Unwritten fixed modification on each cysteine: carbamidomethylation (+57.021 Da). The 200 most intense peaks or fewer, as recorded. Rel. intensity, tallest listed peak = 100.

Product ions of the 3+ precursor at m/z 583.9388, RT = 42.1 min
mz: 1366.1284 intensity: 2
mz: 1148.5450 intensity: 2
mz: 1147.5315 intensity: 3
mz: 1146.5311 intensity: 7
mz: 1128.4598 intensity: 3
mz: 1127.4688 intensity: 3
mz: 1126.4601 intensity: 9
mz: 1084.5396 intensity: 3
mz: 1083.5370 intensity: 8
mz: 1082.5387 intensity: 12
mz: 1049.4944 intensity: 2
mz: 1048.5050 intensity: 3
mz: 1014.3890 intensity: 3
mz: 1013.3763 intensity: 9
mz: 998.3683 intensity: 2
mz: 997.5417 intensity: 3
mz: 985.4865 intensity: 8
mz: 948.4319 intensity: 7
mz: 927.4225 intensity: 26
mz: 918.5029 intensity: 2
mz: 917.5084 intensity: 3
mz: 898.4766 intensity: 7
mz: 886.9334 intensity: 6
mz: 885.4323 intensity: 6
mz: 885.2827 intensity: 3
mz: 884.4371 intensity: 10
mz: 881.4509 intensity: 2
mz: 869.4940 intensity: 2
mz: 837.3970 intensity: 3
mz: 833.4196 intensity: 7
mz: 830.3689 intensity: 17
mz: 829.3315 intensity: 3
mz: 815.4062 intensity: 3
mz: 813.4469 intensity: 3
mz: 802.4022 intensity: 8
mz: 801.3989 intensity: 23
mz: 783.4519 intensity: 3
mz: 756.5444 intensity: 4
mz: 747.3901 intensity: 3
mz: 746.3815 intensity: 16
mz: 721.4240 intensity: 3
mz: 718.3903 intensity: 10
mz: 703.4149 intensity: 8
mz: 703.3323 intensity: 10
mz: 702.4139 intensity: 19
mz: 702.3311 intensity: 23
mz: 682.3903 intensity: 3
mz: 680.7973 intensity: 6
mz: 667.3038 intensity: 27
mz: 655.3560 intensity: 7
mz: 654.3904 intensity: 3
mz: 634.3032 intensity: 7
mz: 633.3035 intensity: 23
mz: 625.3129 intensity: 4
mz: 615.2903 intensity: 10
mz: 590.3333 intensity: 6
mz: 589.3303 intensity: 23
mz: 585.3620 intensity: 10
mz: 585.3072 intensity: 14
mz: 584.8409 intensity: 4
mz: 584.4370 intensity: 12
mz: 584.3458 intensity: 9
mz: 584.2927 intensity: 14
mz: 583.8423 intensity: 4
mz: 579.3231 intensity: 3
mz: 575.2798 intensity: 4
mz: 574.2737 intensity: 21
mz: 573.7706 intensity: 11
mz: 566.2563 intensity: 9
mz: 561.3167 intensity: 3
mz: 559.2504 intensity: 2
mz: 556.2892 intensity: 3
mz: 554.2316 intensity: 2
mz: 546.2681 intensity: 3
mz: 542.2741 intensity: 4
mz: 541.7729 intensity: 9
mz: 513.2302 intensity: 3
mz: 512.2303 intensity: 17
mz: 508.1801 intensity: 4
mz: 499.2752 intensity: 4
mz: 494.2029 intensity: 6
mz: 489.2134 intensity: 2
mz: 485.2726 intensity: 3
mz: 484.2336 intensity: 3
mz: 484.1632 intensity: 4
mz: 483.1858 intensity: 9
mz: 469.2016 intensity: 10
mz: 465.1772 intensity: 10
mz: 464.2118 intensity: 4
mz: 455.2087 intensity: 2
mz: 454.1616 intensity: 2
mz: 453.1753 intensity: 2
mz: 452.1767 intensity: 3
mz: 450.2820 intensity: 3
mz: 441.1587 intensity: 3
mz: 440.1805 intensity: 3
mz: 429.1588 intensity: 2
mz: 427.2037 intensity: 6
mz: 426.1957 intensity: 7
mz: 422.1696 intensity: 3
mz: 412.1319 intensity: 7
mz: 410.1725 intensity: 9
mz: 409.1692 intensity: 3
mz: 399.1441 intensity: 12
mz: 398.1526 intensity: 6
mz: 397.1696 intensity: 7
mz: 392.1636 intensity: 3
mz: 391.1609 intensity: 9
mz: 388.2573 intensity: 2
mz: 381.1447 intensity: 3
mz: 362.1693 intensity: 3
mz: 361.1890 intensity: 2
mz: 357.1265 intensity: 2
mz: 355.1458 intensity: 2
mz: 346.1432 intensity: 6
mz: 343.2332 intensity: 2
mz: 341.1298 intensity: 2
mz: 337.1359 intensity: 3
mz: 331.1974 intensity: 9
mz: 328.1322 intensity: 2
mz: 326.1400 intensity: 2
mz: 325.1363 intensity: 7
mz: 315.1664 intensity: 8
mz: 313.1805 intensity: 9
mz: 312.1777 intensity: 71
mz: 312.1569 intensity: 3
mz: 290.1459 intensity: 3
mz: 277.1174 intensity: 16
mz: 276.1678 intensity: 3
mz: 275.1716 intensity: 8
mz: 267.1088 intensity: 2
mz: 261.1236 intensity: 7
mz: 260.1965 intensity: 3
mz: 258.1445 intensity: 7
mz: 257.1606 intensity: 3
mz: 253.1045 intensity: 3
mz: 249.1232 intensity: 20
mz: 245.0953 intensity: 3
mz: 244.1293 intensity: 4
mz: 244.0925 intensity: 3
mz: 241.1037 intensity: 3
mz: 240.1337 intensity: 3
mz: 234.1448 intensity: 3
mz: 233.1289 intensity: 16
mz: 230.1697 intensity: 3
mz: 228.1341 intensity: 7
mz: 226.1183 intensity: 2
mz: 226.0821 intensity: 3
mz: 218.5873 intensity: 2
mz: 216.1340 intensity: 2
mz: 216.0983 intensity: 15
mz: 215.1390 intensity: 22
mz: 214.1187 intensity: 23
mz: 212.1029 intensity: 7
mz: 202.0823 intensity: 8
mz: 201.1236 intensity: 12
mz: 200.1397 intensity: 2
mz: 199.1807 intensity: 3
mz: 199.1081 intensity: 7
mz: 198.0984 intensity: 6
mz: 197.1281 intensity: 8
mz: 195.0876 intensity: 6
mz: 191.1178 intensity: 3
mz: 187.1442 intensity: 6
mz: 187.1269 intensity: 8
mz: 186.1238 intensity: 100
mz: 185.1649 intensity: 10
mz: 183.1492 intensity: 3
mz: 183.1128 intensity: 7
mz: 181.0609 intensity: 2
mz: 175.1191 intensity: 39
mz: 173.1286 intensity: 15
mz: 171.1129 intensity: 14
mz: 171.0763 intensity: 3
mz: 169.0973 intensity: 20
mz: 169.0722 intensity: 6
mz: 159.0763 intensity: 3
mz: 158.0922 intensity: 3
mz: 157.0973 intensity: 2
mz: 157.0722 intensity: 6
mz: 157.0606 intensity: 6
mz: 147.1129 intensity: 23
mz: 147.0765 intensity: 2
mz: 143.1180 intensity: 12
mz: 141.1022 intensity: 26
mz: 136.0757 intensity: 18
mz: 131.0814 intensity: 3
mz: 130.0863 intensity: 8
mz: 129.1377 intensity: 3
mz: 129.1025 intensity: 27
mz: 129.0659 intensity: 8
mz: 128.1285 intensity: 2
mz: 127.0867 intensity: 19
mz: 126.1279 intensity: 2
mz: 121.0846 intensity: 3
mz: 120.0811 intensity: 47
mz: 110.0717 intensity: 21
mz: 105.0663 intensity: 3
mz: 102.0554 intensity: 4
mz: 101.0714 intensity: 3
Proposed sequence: NVFENPTM[Oxidation]VQFDHR
Confidence: 99%
PTMs: oxidation on M8 | Theoretical neutral mass: 1748.7941 Da | Explained intensity: 32% | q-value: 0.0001 | Species: Homo sapiens | Order taken from the database: N1-V2, E4-N5, P6-T7, F11-D12
What each peak is:
- immonium Q, 101.0714
- immonium E, 102.0554
- immonium H, 110.0717
- immonium F, 120.0811
- immonium F iso1, 121.0846
- y1-NH3, 158.0922
- y1, 175.1191
- a2, 186.1238
- a2 iso1, 187.1269
- b2, 214.1187
- y2, 312.1777
- y2 iso1, 313.1805
- PTM[Oxidation]-H2O internal, 328.1322
- PTM[Oxidation] internal, 346.1432
- b3, 361.1890
- FEN internal, 391.1609
- FEN internal iso1, 392.1636
- y9-CH4SO^2+, 541.7729
- y9-CH4SO^2+ iso1, 542.2741
- y9^2+, 573.7706
- y4, 574.2737
- y4 iso1, 575.2798
- y5, 702.3311
- y5 iso1, 703.3323
- y6, 801.3989
- y6 iso1, 802.4022
- y7-CH4SO, 884.4371
- y7, 948.4319
- y8-CH4SO, 985.4865
- y9-CH4SO, 1082.5387
- y9-CH4SO iso1, 1083.5370
- y9-CH4SO iso2, 1084.5396
- y9, 1146.5311
- y9 iso1, 1147.5315

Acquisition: Recorded for this sample: material: SDS-PAGE gel band of immunoprecipitate; treatment: immunoprecipitation with monoclonal antibody; extract: antibody pull-down, in-gel digest. Peptides were produced with trypsin as the protease. Ion dissociation was performed by HCD.